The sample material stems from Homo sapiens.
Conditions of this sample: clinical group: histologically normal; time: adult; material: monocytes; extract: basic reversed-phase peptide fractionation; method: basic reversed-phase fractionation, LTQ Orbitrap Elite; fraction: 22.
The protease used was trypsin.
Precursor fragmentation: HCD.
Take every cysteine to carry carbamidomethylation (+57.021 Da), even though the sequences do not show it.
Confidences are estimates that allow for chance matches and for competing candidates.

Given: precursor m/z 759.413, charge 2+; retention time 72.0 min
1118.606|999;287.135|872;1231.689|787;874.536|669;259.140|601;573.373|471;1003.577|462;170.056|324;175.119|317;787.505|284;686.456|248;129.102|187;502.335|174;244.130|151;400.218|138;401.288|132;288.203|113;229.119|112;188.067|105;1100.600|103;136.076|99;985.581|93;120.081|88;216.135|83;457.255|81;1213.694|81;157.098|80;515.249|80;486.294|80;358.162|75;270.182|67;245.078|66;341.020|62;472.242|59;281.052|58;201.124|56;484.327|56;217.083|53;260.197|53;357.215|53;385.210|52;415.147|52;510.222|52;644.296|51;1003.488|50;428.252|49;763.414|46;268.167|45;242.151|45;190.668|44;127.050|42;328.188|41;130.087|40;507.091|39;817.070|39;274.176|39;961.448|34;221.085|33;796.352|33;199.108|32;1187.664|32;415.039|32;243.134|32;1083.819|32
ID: [Carbamyl]-SGVLDESTIATILR
P(correct): 0.99
Molecular formula: C64H112N18O24; Calculated mass: 1516.8097 Da; Explained intensity: 81%; Bonds covered: 12 of 13; From protein: Serine/threonine-protein kinase OSR1 (OXSR1, O95747); Organism: Homo sapiens; Measured neutral mass: 1516.811 Da
Annotation:
y1 175.119
y2 288.203
y3 401.288
y4 502.335
y5 573.373
y6 686.456
y7 787.505
y8 874.536
y9 1003.577
y10 1118.606
y11 1231.689
b2 188.067
b3 287.135
b4 400.218
b5 515.249
b6 644.296
y4-H2O 484.327
y10-H2O 1100.600
b2-H2O 170.056
a3 259.140
internal GV-CO 129.102
internal GV 157.098
internal LD-CO 201.124
internal ES 217.083
internal LD 229.119
internal DE 245.078
internal GVL 270.182
internal VLD 328.188
internal LDE 358.162
internal GVLD 385.210